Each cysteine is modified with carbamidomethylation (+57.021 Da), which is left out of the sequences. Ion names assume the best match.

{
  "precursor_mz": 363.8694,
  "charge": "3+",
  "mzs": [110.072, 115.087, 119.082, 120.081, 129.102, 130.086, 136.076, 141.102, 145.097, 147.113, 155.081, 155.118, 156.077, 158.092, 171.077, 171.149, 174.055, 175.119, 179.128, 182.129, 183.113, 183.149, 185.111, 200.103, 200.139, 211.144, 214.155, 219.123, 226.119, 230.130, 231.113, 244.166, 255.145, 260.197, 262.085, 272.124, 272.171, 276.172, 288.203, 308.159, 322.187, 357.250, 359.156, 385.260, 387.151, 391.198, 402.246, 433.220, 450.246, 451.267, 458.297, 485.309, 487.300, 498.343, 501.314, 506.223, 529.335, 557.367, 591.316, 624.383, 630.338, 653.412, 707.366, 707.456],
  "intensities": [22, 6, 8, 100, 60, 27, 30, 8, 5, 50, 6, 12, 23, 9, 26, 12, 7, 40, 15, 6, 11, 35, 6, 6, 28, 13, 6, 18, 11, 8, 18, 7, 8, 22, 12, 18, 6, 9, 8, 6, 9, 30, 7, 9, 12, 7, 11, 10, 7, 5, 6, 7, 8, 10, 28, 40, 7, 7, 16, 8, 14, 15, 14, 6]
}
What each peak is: 120.081 = Imm-F; 129.102 = y1-H2O; 147.113 = y1; 506.223 = b4; 357.250 = y3; 130.086 = y1-NH3; 260.197 = y2; 179.128 = y3 2+; 276.172 = b2; 391.198 = b3; 359.156 = KDD internal
Proposed peptides:
- FKDDINPIK - 0.98
Formula: C50H80N12O15 | Calculated mass: 1088.5866 Da | Precursor mass error: -0.2 ppm | Intensity explained: 36% | Precursor neutral mass: 1088.586 Da

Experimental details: Species listed for the study: Spodoptera frugiperda and Trichoplusia ni. Recorded for this sample: strain: Sf21; material: cells; extract: tryptic peptides, high pH reversed-phase prefractionated; method: MaxQuant Andromeda peak list, HCD FTMS. The protease used was trypsin. These are deconvoluted peaks, so an ion of higher charge, the precursor included, can appear at its 1+ m/z.